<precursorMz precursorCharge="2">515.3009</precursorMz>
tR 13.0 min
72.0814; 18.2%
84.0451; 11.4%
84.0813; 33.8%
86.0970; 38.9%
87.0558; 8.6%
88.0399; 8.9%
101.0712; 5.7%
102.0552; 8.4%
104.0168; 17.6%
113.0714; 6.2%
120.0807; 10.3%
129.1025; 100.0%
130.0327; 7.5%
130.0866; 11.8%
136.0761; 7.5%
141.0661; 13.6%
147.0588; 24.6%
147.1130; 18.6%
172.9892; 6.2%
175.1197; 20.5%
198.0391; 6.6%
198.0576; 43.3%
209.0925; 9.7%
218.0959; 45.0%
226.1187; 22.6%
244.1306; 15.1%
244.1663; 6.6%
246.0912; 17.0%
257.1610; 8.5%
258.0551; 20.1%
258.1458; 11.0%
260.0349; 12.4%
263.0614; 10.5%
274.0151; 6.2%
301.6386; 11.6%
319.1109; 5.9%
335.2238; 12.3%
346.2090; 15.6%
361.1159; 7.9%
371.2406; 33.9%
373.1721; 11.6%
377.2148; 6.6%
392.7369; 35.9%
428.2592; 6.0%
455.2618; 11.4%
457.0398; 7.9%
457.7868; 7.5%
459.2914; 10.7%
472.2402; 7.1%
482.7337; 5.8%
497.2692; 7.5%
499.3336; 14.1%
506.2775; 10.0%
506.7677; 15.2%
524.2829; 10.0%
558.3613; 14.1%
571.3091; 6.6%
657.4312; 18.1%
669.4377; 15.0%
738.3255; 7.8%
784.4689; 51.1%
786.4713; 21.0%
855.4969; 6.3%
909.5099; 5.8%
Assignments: y1 (147.1130), y3 (346.2090), y4 (459.2914), y5 (558.3613), y6 (657.4312), y7 (786.4713), y8^2+ (457.7868), b2 (244.1306), b3 (373.1721), b4 (472.2402), b5 (571.3091), y1-18 (129.1025), y1-17 (130.0866), y2-18 (257.1610), y2-17 (258.1458), b2-18 (226.1187), a1 (88.0399), Imm-V (72.0814), Imm-E-18 (84.0451), Imm-K-17 (84.0813), Imm-L/I (86.0970), Imm-Q (101.0712), Imm-E (102.0552)
Possible identities: {"DKEVVIAQK": "99%"}
PTMs: none
Bond coverage: 7 of 8
Protein match: Protein transport protein Sec31A (Sec31a, Q3UPL0)
Protein's organism: Mus musculus

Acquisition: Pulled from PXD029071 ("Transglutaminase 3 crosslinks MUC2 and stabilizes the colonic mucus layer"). The biological source of the sample is Mus musculus. Colonic mucus scraped, reduced, separated by composite agarose-PAGE, Alcian Blue stained; MUC2 bands excised, reduced/alkylated, in-gel digested with trypsin then AspN, C18 stage-tip desalted; LC-MS/MS on Q Exactive HF. Sample conditions: strain: C57BL/6N; material: colonic mucus, MUC2 gel band; genotype: wild type. The enzyme used for digestion was trypsin. Acquired on Q Exactive HF with HCD.